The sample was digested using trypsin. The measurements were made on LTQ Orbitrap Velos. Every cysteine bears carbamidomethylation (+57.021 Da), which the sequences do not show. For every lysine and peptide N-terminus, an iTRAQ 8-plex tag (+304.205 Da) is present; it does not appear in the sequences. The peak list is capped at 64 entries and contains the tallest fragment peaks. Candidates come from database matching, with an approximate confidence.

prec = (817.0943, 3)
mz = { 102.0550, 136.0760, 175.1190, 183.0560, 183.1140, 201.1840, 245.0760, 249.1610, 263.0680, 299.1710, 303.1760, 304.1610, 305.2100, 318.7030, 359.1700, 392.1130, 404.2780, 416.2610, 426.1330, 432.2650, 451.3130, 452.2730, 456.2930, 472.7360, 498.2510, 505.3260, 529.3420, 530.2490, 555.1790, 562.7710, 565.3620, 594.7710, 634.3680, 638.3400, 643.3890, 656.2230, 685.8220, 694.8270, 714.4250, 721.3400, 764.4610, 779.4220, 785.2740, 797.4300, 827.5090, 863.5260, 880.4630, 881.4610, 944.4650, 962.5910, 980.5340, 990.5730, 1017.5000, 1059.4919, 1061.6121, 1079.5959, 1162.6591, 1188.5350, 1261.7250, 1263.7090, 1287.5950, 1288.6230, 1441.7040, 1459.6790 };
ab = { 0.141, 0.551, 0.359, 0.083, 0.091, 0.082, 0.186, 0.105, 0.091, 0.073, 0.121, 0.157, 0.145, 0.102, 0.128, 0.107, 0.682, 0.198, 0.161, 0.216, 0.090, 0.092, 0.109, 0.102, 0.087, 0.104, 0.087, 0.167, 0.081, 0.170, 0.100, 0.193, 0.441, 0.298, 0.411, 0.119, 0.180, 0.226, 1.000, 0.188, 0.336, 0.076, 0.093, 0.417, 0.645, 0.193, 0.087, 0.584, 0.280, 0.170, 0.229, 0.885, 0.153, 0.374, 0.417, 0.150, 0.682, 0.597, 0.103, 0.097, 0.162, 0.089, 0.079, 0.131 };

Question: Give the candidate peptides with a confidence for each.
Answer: VTEYM[Oxidation]DEVTAYIANIIQR
Certainty: 0.99

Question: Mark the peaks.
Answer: 175.1190 (y1+) | 303.1760 (y2+) | 416.2610 (y3+) | 529.3420 (y4+) | 643.3890 (y5+) | 714.4250 (y6+) | 827.5090 (y7+) | 990.5730 (y8+) | 1061.6121 (y9+) | 1162.6591 (y10+) | 1261.7250 (y11+) | 404.2780 (b1+) | 505.3260 (b2+) | 634.3680 (b3+) | 797.4300 (b4+) | 944.4650 (b5+) | 1059.4919 (b6+) | 1188.5350 (b7+) | 1287.5950 (b8+) | 1459.6790 (b10+) | 779.4220 (b4-H2O+) | 880.4630 (b5-CH4SO+) | 1441.7040 (b10-H2O+) | 245.0760 (internal DE) | 263.0680 (internal M[Oxidation]D) | 299.1710 (internal IAN) | 392.1130 (internal M[Oxidation]DE) | 426.1330 (internal YM[Oxidation]D) | 102.0550 (immonium E) | 136.0760 (immonium Y) | 305.2100 (intact tag)